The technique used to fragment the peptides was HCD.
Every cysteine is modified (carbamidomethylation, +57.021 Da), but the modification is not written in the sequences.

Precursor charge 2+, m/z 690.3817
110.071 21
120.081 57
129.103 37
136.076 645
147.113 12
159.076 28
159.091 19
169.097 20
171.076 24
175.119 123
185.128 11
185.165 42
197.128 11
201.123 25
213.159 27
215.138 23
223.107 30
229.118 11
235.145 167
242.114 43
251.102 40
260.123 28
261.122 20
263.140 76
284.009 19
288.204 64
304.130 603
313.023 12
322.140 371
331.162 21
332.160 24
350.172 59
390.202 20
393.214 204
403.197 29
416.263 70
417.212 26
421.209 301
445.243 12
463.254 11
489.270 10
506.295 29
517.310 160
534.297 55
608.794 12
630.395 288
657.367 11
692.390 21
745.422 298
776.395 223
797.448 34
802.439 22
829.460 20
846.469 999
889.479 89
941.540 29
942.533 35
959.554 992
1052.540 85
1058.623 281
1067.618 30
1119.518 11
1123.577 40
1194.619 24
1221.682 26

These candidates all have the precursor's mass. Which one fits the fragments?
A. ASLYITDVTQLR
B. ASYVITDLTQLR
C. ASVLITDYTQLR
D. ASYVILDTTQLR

The answer is B. How many b and y ions does each candidate match? 6 for A, 14 for B, 6 for C and 12 for D.

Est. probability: 0.99
What each peak is: Y immonium at 136.076, b2 at 159.076, y1 at 175.119, VI-28 internal at 185.165, IT-18 internal at 197.128, DL-28 internal at 201.123, VI internal at 213.159, IT internal at 215.138, SY-28 internal at 223.107, DL internal at 229.118, YV-28 internal at 235.145, SY internal at 251.102, YV internal at 263.140, y2 at 288.204, b3-18 at 304.130, b3 at 322.140, SYV-18 internal at 332.160, SYV internal at 350.172, a4 at 393.214, b4-18 at 403.197, y3 at 416.263, b4 at 421.209, SYVI internal at 463.254, a5 at 506.295, y4 at 517.310, b5 at 534.297, y5 at 630.395, y6 at 745.422, y7 at 846.469, y8-18 at 941.540, y8-17 at 942.533, y8 at 959.554, y9 at 1058.623, y10 at 1221.682